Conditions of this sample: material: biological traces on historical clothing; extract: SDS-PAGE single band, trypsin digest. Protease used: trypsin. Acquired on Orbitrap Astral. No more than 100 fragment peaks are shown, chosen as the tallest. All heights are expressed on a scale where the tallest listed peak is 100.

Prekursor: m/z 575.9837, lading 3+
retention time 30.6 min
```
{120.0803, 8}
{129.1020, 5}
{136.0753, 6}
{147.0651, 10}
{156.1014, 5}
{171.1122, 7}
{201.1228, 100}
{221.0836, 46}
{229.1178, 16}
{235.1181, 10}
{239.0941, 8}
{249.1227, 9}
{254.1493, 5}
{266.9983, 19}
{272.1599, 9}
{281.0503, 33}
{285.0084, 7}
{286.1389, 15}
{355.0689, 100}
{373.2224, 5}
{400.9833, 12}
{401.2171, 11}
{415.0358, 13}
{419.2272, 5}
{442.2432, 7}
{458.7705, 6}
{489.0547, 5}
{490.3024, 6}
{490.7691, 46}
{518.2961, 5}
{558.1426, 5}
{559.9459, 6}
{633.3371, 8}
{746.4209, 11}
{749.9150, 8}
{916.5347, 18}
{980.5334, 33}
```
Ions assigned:
* 633.34 = y(5)
* 442.24 = y(7)^2 +HL
* 229.12 = b(2) +EV
* 286.14 = b(3) +G
* 916.53 = y(8)-CH4SO
* 201.12 = a(2)
* 254.15 = int GLT-H2O
* 272.16 = int GLT
* 419.23 = int GLTF
* 120.08 = imm(F)
First choice: EVGLTFVPHLTPM[Oxidation]IR
ID confidence: 50%
Could also be: DIGLTFVPHLTPM[Oxidation]IR 40%